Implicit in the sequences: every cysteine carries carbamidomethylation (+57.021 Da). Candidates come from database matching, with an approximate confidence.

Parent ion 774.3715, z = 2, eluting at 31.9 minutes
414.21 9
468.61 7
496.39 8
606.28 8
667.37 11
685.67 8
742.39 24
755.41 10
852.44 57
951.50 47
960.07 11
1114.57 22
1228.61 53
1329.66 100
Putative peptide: AM(+15.99)TGGYVGQTFFPR
Certainty: good, 90%
Close rivals: n/a
Modifications: oxidation on M2
Elemental formula: C70H102N18O20S
Theoretical neutral mass: 1546.7238 Da
Error: +3.0 ppm
Explained intensity: 78%
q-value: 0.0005
Taxon: Arabidopsis thaliana
Marked peaks: {"667.37": "y5", "852.44": "y7", "951.50": "y8", "1114.57": "y9", "1228.61": "y11", "1329.66": "y12"}

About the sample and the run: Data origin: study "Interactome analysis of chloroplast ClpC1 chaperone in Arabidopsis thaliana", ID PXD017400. The biological source of the sample is Arabidopsis thaliana. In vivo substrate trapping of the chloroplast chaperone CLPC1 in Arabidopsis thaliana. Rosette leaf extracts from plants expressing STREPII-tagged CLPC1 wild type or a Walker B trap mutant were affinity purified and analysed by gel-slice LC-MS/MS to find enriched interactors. Sample details: material: rosette leaf, StrepTactin affinity eluate. Digest: trypsin. Mass spectrometer: Q Exactive.